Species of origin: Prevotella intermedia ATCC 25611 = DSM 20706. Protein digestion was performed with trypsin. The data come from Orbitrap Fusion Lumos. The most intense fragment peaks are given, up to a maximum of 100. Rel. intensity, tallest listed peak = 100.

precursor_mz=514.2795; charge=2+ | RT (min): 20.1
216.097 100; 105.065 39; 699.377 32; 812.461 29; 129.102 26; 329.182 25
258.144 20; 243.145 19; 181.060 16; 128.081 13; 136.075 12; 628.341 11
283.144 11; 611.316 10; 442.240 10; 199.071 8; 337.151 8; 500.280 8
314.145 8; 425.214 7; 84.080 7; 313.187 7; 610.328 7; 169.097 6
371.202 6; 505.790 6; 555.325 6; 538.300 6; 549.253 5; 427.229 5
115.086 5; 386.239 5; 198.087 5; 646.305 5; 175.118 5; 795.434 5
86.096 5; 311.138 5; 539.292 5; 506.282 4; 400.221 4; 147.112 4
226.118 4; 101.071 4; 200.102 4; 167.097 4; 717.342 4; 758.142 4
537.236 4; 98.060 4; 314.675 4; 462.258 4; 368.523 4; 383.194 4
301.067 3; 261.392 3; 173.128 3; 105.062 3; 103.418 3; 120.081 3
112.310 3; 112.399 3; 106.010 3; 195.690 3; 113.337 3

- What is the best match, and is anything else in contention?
  SQLAQNKPAA, confident

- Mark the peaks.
  84.080  Imm-K-17
86.096  Imm-L/I
101.071  Imm-Q
169.097  internal PA
198.087  b2-18
199.071  b2-17
200.102  internal AQ
216.097  b2
243.145  internal NK
258.144  y3
313.187  internal QLA
314.145  internal AQN
314.675  y6^2
329.182  b3
371.202  internal QNK
383.194  b4-17
386.239  y4
400.221  b4
427.229  internal LAQN
442.240  internal AQNK
500.280  y5
611.316  y6-17
628.341  y6
699.377  y7
795.434  y8-17
812.461  y8

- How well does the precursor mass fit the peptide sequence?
  The expected m/z is 514.2802, making the error -1.3 ppm.

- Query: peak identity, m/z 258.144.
  It is y3 at m/z 258.144: the last 3 residues (PAA), charge 1+.